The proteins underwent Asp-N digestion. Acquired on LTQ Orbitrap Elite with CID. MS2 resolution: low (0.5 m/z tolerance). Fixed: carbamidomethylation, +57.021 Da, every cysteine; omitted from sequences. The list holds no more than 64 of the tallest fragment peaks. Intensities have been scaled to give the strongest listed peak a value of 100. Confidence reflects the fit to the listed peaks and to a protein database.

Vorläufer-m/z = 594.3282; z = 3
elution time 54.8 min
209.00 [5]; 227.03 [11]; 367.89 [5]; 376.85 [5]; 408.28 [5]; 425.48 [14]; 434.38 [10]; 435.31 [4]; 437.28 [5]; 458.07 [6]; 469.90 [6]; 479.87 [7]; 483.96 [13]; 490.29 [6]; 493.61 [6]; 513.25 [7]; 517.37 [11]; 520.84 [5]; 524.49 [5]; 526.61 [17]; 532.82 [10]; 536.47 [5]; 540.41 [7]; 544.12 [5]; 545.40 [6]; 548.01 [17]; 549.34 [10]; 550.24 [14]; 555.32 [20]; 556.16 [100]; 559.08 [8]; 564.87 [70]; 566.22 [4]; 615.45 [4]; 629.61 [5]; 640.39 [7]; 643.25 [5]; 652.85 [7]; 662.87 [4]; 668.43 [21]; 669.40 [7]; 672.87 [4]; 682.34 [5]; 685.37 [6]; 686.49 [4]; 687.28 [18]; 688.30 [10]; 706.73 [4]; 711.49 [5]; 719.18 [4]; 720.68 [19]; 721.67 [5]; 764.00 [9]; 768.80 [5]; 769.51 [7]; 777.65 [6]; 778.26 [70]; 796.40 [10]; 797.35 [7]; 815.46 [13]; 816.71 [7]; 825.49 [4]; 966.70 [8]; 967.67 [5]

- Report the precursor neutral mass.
  1779.963 Da, found by subtracting 1.00728 from the m/z and multiplying the difference by 3.

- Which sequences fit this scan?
  DERGPIKAVKYSPIHA [99%]

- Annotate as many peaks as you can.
  y2	227.03
y4	437.28
y6	687.28
y7	815.46
y15 3+	556.16
b5	555.32
b6	668.43
b7	796.40
b8 2+	434.38
b9	966.70
b9 2+	483.96
b10 2+	548.01
b11 2+	629.61
b12 2+	672.87
b14 2+	778.26
b15 3+	564.87
b8-H2O 2+	425.48
y6 M+1	688.30
b9 M+1	967.67

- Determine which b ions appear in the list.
  b5, b6, b7, b8, b9, b10, b11, b12, b14 and b15.

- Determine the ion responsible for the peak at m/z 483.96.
  The ion at m/z 483.96 is b9 2+, corresponding to the first 9 residues (DERGPIKAV), charge 2+.